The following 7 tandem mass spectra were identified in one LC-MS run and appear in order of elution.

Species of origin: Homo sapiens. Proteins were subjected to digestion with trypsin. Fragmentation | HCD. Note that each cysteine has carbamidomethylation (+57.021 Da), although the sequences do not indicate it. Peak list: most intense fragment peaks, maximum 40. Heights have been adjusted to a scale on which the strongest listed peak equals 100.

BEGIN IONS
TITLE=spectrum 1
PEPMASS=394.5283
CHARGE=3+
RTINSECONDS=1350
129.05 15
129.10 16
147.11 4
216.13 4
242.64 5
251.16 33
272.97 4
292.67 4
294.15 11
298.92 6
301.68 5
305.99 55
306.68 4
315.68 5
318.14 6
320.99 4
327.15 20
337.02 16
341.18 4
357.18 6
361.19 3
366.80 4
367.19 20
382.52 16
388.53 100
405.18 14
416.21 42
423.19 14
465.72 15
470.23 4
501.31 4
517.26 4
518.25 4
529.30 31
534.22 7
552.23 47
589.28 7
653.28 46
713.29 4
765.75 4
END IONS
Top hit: SKEALTEEM[Oxidation]K
Probability correct: 99%
Next best: none
Calculated monoisotopic mass: 1180.5646 Da
Share of listed intensity explained: 62%
Taxon: Homo sapiens
Peak assignments: y1 147.11 | y2 294.15 | y3 423.19 | y4 552.23 | y5 653.28 | y5++ 327.15 | b2 216.13 | b4 416.21 | b5 529.30 | b6++ 315.68 | y1-H2O 129.10 | y3-H2O 405.18 | y4-H2O 534.22 | y5-CH4SO 589.28 | y5-H2O++ 318.14 | b6-H2O++ 306.68 | a5 501.31 | precursor-H2O+++ 388.53

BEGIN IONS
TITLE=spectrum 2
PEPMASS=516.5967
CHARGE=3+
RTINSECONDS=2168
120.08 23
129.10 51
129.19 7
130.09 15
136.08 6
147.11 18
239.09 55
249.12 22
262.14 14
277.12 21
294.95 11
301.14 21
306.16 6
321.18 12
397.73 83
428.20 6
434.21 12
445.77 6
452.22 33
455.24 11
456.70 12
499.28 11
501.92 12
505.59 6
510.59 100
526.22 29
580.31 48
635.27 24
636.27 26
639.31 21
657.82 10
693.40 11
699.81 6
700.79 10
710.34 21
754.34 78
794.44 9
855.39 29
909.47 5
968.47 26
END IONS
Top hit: [Gln->pyro-Glu]-QREEIDTLKMSSK
Probability correct: 99%
Next best: none
Calculated monoisotopic mass: 1546.7661 Da
Share of listed intensity explained: 66%
Taxon: Homo sapiens
Peak assignments: y1 147.11 | y3 321.18 | y4 452.22 | y5 580.31 | y6 693.40 | y7 794.44 | y7++ 397.73 | y8 909.47 | y8++ 455.24 | b4 526.22 | b5 639.31 | b6 754.34 | b7 855.39 | b7++ 428.20 | b8 968.47 | b11++ 657.82 | y1-H2O 129.10 | y1-NH3 130.09 | y4-H2O 434.21 | precursor-H2O+++ 510.59

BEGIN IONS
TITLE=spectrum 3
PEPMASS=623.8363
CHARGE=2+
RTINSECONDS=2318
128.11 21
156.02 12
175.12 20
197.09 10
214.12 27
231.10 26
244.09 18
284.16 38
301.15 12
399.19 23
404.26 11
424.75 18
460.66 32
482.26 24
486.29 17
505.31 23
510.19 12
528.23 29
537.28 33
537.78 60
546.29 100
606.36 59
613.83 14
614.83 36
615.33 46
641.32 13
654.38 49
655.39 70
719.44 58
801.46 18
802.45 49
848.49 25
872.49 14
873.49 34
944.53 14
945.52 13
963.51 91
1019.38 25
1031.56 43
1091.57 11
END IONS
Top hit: [Acetyl]-LQDELTTTKR
Probability correct: 99%
Next best: none
Calculated monoisotopic mass: 1245.6565 Da
Share of listed intensity explained: 61%
Taxon: Homo sapiens
Peak assignments: y1 175.12 | y3 404.26 | y4 505.31 | y5 606.36 | y6 719.44 | y7 848.49 | y7++ 424.75 | y8 963.51 | y8++ 482.26 | y9 1091.57 | y9++ 546.29 | b2 284.16 | b3 399.19 | b4 528.23 | b5 641.32 | y9-H2O++ 537.28 | y9-NH3++ 537.78 | a1 128.11 | precursor-H2O++ 614.83 | precursor-NH3++ 615.33 | int(QD) 244.09

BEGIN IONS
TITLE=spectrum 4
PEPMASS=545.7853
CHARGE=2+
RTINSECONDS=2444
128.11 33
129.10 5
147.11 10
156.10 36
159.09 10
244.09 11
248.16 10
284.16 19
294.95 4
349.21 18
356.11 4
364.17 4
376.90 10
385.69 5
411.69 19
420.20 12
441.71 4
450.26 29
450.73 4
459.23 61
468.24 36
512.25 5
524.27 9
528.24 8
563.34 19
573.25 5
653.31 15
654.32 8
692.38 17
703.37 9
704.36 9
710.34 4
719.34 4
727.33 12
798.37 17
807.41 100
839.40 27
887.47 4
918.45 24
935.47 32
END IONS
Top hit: [Acetyl]-LQDELTTTK
Probability correct: 99%
Next best: none
Calculated monoisotopic mass: 1089.5554 Da
Share of listed intensity explained: 70%
Taxon: Homo sapiens
Peak assignments: y1 147.11 | y2 248.16 | y3 349.21 | y4 450.26 | y5 563.34 | y6 692.38 | y7 807.41 | y8 935.47 | y8++ 468.24 | b1 156.10 | b2 284.16 | b4 528.24 | y1-H2O 129.10 | y8-NH3 918.45 | y8-H2O++ 459.23 | a1 128.11 | int(QD) 244.09

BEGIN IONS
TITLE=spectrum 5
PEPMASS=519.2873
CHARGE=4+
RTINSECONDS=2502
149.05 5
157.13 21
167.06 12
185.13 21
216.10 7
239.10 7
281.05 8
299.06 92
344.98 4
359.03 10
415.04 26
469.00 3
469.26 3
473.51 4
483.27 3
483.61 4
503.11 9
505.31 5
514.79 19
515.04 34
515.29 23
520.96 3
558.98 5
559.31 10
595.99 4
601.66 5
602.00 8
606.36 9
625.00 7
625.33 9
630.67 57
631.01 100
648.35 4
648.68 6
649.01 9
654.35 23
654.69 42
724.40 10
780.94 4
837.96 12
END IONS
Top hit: LASQNISRLQDELTTTKR
Probability correct: 90%
Next best: none
Calculated monoisotopic mass: 2073.1178 Da
Share of listed intensity explained: 65%
Taxon: Homo sapiens
Peak assignments: y4 505.31 | y5 606.36 | y12++ 724.40 | y12+++ 483.27 | y13++ 780.94 | y13+++ 520.96 | y14++ 837.96 | y14+++ 558.98 | y15+++ 601.66 | y16+++ 630.67 | y17+++ 654.35 | b2 185.13 | a2 157.13 | precursor-H2O++++ 514.79 | precursor-NH3++++ 515.04 | y12+++ 13C 483.61 | precursor-NH3++++ 13C 515.29 | y14+++ 13C 559.31 | y15+++ 13C 602.00 | y16+++ 13C 631.01 | y17+++ 13C 654.69

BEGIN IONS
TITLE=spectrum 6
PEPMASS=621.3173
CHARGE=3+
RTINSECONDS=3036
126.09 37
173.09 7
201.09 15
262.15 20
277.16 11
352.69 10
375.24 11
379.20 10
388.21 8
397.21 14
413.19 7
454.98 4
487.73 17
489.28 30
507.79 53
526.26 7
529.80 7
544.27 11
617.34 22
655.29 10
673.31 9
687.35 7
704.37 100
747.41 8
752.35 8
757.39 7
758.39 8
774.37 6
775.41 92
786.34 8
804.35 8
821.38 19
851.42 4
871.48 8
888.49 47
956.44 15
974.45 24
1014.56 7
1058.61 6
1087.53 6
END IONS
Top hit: EALTEEMK[Acetyl]LASQNISR
Probability correct: 99%
Next best: none
Calculated monoisotopic mass: 1860.9251 Da
Share of listed intensity explained: 77%
Taxon: Homo sapiens
Peak assignments: y2 262.15 | y3 375.24 | y4 489.28 | y5 617.34 | y6 704.37 | y6++ 352.69 | y7 775.41 | y7++ 388.21 | y8 888.49 | y9++ 529.80 | b2 201.09 | b6 673.31 | b7 804.35 | b8 974.45 | b8++ 487.73 | b9 1087.53 | y7-H2O 757.39 | y7-H2O++ 379.20 | b4-H2O 397.21 | b5-H2O 526.26 | b6-H2O 655.29 | b7-H2O 786.34 | b8-H2O 956.44 | a2 173.09 | immonium K(ac)-NH3 126.09

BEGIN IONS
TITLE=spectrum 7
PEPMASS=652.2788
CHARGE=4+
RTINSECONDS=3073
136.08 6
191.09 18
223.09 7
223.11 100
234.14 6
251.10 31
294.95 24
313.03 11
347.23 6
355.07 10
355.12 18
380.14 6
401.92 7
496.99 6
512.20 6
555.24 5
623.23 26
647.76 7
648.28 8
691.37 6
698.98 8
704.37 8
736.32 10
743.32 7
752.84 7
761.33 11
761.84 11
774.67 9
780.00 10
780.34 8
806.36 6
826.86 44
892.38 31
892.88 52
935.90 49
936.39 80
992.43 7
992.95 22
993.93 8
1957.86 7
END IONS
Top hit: SYEDQLSMMSDHLCSMNETLSK
Probability correct: 90%
Next best: none
Calculated monoisotopic mass: 2605.0805 Da
Share of listed intensity explained: 70%
Taxon: Homo sapiens
Peak assignments: y2 234.14 | y3 347.23 | y6 691.37 | y13++ 761.33 | y14++ 826.86 | y15++ 892.38 | y16++ 935.90 | y17++ 992.43 | b2 251.10 | b3 380.14 | b5 623.23 | b6 736.32 | y13-NH3++ 752.84 | b8-H2O 936.39 | a2 223.11 | precursor-H2O++++ 647.76 | immonium Y 136.08 | y13++ 13C 761.84 | y15++ 13C 892.88